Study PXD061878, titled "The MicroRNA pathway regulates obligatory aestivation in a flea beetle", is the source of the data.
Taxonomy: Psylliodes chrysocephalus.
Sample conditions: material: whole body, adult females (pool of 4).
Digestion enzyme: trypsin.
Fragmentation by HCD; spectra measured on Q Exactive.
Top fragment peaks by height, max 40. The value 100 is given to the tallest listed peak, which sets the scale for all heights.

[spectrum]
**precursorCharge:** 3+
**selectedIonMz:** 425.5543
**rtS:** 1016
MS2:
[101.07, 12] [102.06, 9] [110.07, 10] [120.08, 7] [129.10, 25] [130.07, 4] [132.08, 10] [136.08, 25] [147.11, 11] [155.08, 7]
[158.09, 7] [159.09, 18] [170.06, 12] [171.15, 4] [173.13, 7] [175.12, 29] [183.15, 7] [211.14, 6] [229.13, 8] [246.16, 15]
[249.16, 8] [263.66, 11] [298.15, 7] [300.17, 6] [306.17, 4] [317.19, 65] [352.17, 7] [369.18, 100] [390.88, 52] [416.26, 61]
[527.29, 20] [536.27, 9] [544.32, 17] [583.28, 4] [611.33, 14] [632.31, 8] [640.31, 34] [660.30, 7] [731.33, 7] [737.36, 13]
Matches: {"WKDTEAQVAAR": 0.99}
Calculated monoisotopic mass: 1273.6415 Da | Matched intensity: 44% | Source protein: Uncharacterized protein (PSYICH_LOCUS7382, A0A9P0GE83) | Organism: Psylliodes chrysocephalus | Measured neutral mass: 1273.641 Da
Peaks accounted for:
- 175.12: y1
- 246.16: y2
- 317.19: y3
- 416.26: y4
- 544.32: y5
- 158.09: b2(2+)
- 660.30: b5
- 731.33: b6
- 229.13: y2-17
- 300.17: y3-17
- 527.29: y5-17
- 536.27: y10-17(2+)
- 298.15: b2-17
- 632.31: a5
- 101.07: immonium Q
- 102.06: immonium E
- 159.09: immonium W